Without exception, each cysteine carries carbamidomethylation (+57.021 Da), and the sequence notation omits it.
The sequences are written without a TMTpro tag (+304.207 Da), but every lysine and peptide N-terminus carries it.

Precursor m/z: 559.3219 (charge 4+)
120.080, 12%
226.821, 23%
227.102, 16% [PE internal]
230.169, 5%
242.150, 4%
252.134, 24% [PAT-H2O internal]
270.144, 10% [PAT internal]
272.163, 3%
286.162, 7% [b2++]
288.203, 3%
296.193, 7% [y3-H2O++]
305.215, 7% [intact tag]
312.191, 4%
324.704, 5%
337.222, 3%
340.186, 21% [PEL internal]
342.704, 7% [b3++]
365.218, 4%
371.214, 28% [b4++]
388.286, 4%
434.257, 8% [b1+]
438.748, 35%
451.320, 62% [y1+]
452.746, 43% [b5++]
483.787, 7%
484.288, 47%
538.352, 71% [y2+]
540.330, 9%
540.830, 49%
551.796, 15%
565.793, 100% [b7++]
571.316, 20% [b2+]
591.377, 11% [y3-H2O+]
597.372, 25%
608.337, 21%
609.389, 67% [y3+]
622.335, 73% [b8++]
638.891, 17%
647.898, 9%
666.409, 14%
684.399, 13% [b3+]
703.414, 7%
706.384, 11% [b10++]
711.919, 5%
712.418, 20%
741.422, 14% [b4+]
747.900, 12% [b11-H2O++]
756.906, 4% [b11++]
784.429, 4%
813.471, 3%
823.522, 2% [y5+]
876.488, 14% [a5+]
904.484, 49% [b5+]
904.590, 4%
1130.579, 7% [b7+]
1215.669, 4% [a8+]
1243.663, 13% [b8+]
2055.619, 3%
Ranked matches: {"EHLGYPELPATIASK": "firm, 99%"}
PTMs: only the fixed ones | Elemental formula: C90[13C]14H166N20[15N]4O29 | Monoisotopic mass: 2233.2604 Da | Mass error: -0.8 ppm | Share of listed intensity explained: 67% | Precursor neutral mass: 2233.258 Da

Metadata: The peptides come from proteins digested with trypsin. MS/MS acquired on Orbitrap Fusion Lumos.